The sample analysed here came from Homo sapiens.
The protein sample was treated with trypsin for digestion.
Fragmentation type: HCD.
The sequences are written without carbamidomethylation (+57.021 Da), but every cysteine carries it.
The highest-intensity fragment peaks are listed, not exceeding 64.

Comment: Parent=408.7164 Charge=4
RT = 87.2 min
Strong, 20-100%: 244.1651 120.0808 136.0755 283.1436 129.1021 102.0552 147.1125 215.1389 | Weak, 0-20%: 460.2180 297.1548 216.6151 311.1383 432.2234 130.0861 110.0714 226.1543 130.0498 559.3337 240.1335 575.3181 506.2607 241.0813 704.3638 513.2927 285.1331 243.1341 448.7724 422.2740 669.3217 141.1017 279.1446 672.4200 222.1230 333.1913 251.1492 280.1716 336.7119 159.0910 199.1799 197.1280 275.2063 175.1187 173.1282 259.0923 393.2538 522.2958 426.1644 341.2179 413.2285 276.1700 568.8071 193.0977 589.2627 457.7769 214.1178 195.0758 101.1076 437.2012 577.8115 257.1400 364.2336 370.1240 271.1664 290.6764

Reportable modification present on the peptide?
Yes, it is modified: cyclisation to pyroglutamate on the N-terminus.

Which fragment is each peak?
- immonium K, 101.1076
- immonium E, 102.0552
- immonium H, 110.0714
- immonium F, 120.0808
- y1-H2O, 129.1021
- y1-NH3, 130.0861
- immonium Y, 136.0755
- y1, 147.1125
- EI-CO internal, 215.1389
- b2-H2O, 222.1230
- b2, 240.1335
- EE-H2O internal, 241.0813
- EI internal, 243.1341
- IH internal, 251.1492
- HF-CO internal, 257.1400
- EE internal, 259.0923
- y2, 275.2063
- FK internal, 276.1700
- b3-H2O, 279.1446
- y4++, 280.1716
- HF internal, 285.1331
- b3, 297.1548
- y5++, 336.7119
- IIH internal, 364.2336
- y6++, 393.2538
- HFK internal, 413.2285
- y3, 422.2740
- a4, 432.2234
- y7-H2O++, 448.7724
- y7++, 457.7769
- b4, 460.2180
- y8-H2O++, 513.2927
- y8++, 522.2958
- y4, 559.3337
- y9-H2O++, 577.8115
- b5, 589.2627
- y5, 672.4200

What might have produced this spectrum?
[Gln->pyro-Glu]-QKGYEEEIIHFKK
Match confidence: secure
Runners-up: none found

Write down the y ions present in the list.
y1, y2, y3, y4, y5, y6, y7 and y8.